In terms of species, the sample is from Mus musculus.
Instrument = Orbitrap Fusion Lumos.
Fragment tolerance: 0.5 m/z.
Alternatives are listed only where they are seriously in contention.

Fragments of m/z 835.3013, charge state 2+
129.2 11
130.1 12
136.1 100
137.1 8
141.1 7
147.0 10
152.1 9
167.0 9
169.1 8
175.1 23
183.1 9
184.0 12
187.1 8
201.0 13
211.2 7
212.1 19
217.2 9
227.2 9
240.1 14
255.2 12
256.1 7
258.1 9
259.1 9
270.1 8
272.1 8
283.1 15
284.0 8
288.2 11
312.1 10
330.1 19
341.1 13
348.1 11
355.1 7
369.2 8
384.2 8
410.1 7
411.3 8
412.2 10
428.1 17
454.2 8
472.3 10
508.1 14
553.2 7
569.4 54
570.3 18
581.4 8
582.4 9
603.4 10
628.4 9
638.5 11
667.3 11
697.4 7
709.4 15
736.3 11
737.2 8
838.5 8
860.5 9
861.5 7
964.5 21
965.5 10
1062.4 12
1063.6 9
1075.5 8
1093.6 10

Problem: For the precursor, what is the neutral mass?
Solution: 1668.588 Da = 2 × (m/z − 1.00728).

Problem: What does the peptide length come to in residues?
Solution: Residues: 15.

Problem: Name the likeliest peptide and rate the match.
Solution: {"AS(ph)AAEGS(ph)EAS(ph)PPSLR": "99%"}

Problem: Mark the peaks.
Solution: [(141.1, "b2-H3PO4"), (175.1, "y1"), (211.2, "a2"), (212.1, "b3-H3PO4"), (270.1, "y2-H2O"), (283.1, "b4-H3PO4"), (288.2, "y2"), (355.1, "y7-H3PO4²⁺"), (412.2, "b5-H3PO4"), (472.3, "y4"), (569.4, "y5"), (570.3, "y5 M+1"), (638.5, "y6-H3PO4"), (709.4, "y7-H3PO4"), (736.3, "y6"), (838.5, "y8-H3PO4"), (1062.4, "y10-H3PO4"), (1063.6, "y10-H3PO4 M+1")]

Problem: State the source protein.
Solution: Kelch repeat and BTB domain-containing protein 11 (Kbtbd11, Q8BNW9), residues 61 to 75.

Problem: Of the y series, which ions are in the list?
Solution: y1, y2, y4, y5 and y6.